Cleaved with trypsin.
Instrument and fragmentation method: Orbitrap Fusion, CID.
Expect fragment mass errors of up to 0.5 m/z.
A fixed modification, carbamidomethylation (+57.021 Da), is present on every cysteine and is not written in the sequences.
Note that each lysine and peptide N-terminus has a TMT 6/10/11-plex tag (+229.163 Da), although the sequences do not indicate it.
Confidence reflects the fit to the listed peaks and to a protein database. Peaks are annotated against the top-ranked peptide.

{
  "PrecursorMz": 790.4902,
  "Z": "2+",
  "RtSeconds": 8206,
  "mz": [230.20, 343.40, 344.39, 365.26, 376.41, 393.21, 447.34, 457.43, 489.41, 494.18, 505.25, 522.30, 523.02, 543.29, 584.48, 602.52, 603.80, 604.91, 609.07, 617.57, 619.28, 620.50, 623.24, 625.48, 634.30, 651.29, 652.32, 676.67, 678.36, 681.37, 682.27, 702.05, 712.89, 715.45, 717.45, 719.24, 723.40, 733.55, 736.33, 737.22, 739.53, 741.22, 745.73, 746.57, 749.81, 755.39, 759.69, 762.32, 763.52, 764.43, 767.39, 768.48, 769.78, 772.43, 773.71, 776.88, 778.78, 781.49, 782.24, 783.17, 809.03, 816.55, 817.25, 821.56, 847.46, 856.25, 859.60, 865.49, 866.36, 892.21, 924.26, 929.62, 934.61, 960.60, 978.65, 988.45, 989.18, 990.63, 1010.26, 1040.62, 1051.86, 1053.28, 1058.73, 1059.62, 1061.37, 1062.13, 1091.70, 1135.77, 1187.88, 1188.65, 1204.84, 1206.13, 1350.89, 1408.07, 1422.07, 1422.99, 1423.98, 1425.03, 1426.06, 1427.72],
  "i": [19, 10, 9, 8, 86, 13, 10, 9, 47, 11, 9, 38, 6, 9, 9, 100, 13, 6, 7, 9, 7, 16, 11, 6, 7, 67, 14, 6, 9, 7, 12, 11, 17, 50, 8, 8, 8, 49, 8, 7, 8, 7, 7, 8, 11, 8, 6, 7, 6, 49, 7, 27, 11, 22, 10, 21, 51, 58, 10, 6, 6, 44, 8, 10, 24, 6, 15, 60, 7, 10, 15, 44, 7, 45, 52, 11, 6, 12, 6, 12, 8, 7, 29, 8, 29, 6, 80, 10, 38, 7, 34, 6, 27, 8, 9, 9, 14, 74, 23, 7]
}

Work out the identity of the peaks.
602.52 [y3] | 376.41 [y1] | 1091.70 [b7] | 651.29 [b3] | 865.49 [b5] | 781.49 [parent-H2O++] | 978.65 [b6] | 715.45 [y4] | 764.43 [b4] | 489.41 [y2] | 960.60 [b6-H2O] | 929.62 [y6] | 816.55 [y5] | 1187.88 [y8] | 522.30 [b2] | 1204.84 [b8] | 1058.73 [y7] | 847.46 [b5-H2O] | 652.32 [b3 M+1] | 393.21 [b1] | 623.24 [a3] | 494.18 [a2] | 584.48 [y3-H2O] | 746.57 [b4-H2O] | 365.26 [a1] | 1059.62 [y7 M+1] | 866.36 [b5 M+1]

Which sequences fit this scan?
1. YEELTILLK (prob. 99%)

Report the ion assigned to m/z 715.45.
Assignment for m/z 715.45: y4, i.e. the last 4 residues (ILLK), charge 1+.

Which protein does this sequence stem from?
26S proteasome regulatory subunit 8 (PAPYR_6865, A0ABQ8UED2), residues 9 to 17.